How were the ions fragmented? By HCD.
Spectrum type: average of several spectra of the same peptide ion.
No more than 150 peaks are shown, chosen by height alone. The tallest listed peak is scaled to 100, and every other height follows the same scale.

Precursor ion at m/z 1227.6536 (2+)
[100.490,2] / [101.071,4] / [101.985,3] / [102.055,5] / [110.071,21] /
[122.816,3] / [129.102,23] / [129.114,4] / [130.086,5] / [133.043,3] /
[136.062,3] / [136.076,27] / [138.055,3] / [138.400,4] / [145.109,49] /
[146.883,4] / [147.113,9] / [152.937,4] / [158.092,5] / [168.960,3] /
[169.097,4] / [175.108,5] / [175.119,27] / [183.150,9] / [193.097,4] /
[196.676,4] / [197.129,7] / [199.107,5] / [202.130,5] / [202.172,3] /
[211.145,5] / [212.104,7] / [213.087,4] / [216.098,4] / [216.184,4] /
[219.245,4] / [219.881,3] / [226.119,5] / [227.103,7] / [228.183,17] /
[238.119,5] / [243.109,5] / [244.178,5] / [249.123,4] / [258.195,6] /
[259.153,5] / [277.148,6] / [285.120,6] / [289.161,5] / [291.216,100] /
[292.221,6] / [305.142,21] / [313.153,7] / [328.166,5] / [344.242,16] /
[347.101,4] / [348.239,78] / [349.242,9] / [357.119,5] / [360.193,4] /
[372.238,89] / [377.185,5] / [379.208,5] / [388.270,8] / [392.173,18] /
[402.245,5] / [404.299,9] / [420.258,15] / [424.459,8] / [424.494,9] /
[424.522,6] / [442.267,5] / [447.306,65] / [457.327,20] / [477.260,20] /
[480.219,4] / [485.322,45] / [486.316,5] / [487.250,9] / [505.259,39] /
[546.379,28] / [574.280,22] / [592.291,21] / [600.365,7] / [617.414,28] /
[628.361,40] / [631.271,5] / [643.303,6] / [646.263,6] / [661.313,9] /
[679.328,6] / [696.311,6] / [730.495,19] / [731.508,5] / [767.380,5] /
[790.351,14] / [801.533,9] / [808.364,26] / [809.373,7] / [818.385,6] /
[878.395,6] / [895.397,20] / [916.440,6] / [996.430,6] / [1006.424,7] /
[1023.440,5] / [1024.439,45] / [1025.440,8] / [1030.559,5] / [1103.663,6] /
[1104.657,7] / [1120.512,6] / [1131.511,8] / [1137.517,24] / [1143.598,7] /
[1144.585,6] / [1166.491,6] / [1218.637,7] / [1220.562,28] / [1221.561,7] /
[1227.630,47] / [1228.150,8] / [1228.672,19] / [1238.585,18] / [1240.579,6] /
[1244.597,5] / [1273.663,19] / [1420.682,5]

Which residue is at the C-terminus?
It is lysine (K).

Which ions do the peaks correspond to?
m/z 291.216: y1+ +K(itraq4)
m/z 348.239: y2+ +G
m/z 447.306: y3+ +V
m/z 546.379: y4+ +V
m/z 617.414: y5+ +A
m/z 730.495: y6+ +L
m/z 801.533: y7+ +A
m/z 1103.663: y10+ +SNT
m/z 305.142: b1+ +(itraq4)-C(cam)
m/z 392.173: b2+ +S
m/z 505.259: b3+ +L
m/z 592.291: b4+ +S
m/z 679.328: b5+ +S
m/z 808.364: b6+ +E
m/z 895.397: b7+ +S
m/z 1024.439: b8+ +E
m/z 1137.517: b9+ +L
m/z 1238.585: b10+ +T
m/z 487.250: b3-H2O+
m/z 574.280: b4-H2O+
m/z 661.313: b5-H2O+
m/z 790.351: b6-H2O+
m/z 1006.424: b8-H2O+
m/z 1220.562: b10-H2O+
m/z 1420.682: b12-H2O+
m/z 277.148: a1+
m/z 477.260: a3+
m/z 1218.637: parent-H2O++
m/z 216.098: internal NT
m/z 102.055: imm E
m/z 133.043: imm C(cam)
m/z 145.109: cleaved tag
m/z 292.221: y1+ isotope
m/z 349.242: y2+ isotope
m/z 731.508: y6+ isotope
m/z 809.373: b6+ isotope
m/z 1025.440: b8+ isotope
m/z 1104.657: y10+ isotope
m/z 1221.561: b10-H2O+ isotope

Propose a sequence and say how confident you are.
(itraq4)-C(cam)SLSSESELTISNTALAVVGK(itraq4) [99%]

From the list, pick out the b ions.
b1, b2, b3, b4, b5, b6, b7, b8, b9 and b10.

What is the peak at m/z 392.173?
The peak at m/z 392.173 comes from b2+, that is, the first 2 residues (CS), charge 1+.

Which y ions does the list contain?
y1, y2, y3, y4, y5, y6, y7 and y10.